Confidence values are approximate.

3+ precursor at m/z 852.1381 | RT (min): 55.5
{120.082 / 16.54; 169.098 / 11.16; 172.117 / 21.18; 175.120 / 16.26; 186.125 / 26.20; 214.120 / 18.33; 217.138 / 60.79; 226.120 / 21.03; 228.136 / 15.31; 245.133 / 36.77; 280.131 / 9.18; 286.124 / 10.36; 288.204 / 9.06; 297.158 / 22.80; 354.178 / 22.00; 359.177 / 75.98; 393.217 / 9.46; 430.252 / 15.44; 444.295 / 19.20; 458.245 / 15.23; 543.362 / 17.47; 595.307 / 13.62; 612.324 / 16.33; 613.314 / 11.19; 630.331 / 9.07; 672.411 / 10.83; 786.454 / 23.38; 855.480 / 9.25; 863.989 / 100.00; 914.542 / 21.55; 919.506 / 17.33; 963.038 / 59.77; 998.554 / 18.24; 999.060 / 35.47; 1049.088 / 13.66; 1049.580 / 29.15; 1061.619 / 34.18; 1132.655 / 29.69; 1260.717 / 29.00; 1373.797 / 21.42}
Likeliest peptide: MLNVTAPTPQQLQAFKNEVGVLR
ID confidence: confident
Modified residues: none
Molecular formula: C113H188N32O33S
Calculated mass: 2553.3737 Da
Mass error: +7.3 ppm
Share of listed intensity explained: 88%
Backbone bonds with an ion: 17 of 22
Protein's organism: Homo sapiens
Precursor neutral mass: 2553.392 Da
Residues the ladder does not order: M1-L2, P7-T8, P9-Q11, G20-V21
Matched peaks: 120.082 is imm F | 169.098 is internal-AP | 175.120 is y1 | 186.125 is internal-NV-CO | 214.120 is internal-NV | 217.138 is a2 | 226.120 is internal-PQ | 228.136 is internal-LN | 245.133 is b2 | 288.204 is y2 | 354.178 is internal-PQQ | 359.177 is b3 | 430.252 is a4 | 444.295 is y4 | 458.245 is b4 | 543.362 is y5 | 612.324 is b6-H2O | 630.331 is b6 | 672.411 is y6 | 786.454 is y7 | 855.480 is y15-NH3^2 | 863.989 is y15^2 | 914.542 is y8 | 963.038 is y17^2 | 998.554 is y18^2 | 999.060 is y18^2+i | 1049.088 is y19^2 | 1049.580 is y19^2+i | 1061.619 is y9 | 1132.655 is y10 | 1260.717 is y11 | 1373.797 is y12

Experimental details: The sample under study is from Homo sapiens. The digest was prepared with trypsin. Which fragmentation method? HCD.